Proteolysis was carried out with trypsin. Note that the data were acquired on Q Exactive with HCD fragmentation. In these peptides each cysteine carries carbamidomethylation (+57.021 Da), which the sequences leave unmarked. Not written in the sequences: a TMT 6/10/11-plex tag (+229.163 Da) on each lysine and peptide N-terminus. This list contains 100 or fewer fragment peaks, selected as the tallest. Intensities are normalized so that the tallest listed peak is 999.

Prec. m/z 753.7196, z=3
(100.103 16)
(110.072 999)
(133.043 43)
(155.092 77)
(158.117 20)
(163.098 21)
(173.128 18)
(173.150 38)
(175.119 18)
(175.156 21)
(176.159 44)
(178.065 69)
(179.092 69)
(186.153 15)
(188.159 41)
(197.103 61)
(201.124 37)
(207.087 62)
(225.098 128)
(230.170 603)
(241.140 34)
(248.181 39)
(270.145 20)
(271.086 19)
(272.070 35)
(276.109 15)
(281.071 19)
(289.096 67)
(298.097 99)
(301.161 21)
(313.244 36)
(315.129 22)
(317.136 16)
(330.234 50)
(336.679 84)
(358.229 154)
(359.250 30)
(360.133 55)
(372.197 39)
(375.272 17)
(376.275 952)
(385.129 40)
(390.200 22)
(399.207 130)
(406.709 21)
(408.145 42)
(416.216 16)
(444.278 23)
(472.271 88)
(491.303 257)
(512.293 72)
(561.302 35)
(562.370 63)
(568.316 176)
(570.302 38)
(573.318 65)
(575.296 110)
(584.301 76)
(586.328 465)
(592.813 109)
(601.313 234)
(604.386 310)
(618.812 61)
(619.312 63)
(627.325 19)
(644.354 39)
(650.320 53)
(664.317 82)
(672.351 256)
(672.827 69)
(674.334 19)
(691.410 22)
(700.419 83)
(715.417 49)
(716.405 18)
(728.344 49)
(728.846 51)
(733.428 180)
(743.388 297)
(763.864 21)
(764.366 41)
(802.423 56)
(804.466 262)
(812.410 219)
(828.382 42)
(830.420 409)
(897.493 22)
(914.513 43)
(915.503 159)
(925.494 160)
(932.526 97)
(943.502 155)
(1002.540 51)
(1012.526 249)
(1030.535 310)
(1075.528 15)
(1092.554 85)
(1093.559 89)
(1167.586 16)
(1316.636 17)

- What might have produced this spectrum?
  - QNEAASLSHCQAELDK	0.99

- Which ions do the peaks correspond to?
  [(376.275, "y1"), (491.303, "y2"), (604.386, "y3"), (733.428, "y4"), (804.466, "y5"), (932.526, "y6"), (1092.554, "y7"), (1316.636, "y9"), (358.229, "b1"), (472.271, "b2"), (601.313, "b3"), (672.351, "b4"), (743.388, "b5"), (830.420, "b6"), (943.502, "b7"), (1030.535, "b8"), (1167.586, "b9"), (584.301, "b9^2+"), (664.317, "b10^2+"), (728.344, "b11^2+"), (763.864, "b12^2+"), (828.382, "b13^2+"), (359.250, "y1-17"), (715.417, "y4-18"), (716.405, "y4-17"), (914.513, "y6-18"), (915.503, "y6-17"), (1075.528, "y7-17"), (650.320, "y9-17^2+"), (812.410, "b6-18"), (925.494, "b7-18"), (1012.526, "b8-18"), (575.296, "b9-18^2+"), (330.234, "a1"), (444.278, "a2"), (573.318, "a3"), (644.354, "a4"), (802.423, "a6"), (1002.540, "a8"), (173.128, "internal-SL-28"), (197.103, "internal-SH-28"), (201.124, "internal-SL"), (207.087, "internal-SH-18"), (225.098, "internal-SH"), (289.096, "internal-CQ"), (298.097, "internal-HC"), (315.129, "internal-NEA"), (360.133, "internal-CQA"), (385.129, "internal-SHC"), (110.072, "H immonium"), (133.043, "C(cam) immonium"), (230.170, "intact tag"), (728.846, "b11^2+ isotope"), (1093.559, "y7 isotope")]